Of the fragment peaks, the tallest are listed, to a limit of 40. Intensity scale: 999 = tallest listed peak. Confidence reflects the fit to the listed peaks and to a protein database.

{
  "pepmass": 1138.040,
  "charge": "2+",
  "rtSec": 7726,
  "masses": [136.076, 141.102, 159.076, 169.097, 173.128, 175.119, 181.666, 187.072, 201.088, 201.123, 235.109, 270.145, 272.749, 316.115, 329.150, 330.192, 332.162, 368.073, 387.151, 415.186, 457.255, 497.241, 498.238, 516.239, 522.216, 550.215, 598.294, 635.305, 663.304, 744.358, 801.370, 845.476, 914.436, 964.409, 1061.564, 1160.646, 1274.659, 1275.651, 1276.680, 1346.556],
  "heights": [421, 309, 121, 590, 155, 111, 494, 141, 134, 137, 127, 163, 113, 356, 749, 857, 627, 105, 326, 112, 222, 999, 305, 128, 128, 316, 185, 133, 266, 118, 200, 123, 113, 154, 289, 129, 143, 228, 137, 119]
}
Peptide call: DAEAYLGEDITDAVITTPAYF, 0.90
Modifications: none | Elemental formula: C103H151N21O37 | Backbone bonds with an ion: 8 of 20 | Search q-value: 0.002 | Protein match: Chaperone protein DnaK (dnaK, P9WMJ9) | Taxon: Mycobacterium tuberculosis | Neutral mass: 2274.065 Da
Assigned peaks:
ion	m/z
Imm-Y	136.08
a2	159.08
b2	187.07
int. TPA	270.15
b3	316.12
y2	329.15
int. PAY	332.16
b4	387.15
int. LGED	415.19
y4	497.24
b5	550.22
y5	598.29
a6	635.31
b6	663.30

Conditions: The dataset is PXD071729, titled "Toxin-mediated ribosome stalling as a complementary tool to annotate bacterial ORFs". Species sampled: Mycobacterium tuberculosis H37Rv. Protease: trypsin. Tandem mass spectra were obtained on Orbitrap Eclipse.